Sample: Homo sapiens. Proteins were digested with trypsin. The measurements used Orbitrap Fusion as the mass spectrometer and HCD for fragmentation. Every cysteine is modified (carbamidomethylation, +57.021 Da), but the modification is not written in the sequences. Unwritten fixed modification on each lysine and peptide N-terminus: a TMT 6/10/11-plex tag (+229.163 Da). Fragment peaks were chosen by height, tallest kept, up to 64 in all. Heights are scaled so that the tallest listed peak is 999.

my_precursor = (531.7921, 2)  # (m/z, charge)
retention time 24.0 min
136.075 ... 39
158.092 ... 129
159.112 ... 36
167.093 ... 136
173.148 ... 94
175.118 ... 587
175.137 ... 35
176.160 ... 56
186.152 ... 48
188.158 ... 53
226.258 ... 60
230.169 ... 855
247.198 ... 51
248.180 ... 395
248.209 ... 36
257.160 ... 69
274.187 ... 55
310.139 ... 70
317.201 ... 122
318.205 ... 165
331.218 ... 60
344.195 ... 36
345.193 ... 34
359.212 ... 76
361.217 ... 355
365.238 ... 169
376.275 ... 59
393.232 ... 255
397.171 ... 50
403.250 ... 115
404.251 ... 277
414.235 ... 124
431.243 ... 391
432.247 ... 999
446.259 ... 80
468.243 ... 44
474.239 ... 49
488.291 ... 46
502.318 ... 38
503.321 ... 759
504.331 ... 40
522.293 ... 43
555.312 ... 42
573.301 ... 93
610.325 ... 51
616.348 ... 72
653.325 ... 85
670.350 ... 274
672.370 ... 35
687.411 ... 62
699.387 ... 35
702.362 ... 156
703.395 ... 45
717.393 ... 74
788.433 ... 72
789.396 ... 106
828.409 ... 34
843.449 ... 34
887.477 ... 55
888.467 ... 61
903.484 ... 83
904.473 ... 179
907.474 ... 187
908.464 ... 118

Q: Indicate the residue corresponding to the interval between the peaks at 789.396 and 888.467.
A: The spacing comes out at 99.071. That corresponds to valine (V), residue mass 99.068.

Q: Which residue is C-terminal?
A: It is arginine (R).

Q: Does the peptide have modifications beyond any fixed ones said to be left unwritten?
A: No reportable modification.

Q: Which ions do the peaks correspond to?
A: 175.12 (y1), 274.19 (y2), 361.22 (y3), 573.30 (y5), 670.35 (y6), 393.23 (b1), 702.36 (b4), 789.40 (b5), 888.47 (b6), 158.09 (y1-NH3), 257.16 (y2-NH3), 344.20 (y3-NH3), 653.33 (y6-NH3), 365.24 (a1), 310.14 (int. PPD), 397.17 (int. PPDS), 136.08 (imm(Y)), 230.17 (intact tag)

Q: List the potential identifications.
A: YPPDSVR (confidence 95%)

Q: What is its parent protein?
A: Histone-lysine N-methyltransferase SMYD3 (SMYD3, Q9H7B4), residues 97 to 103.

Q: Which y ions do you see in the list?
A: y1, y2, y3, y5 and y6.

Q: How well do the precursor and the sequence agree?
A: The theoretical value, m/z 531.7927, yields a relative error of -1.1 ppm.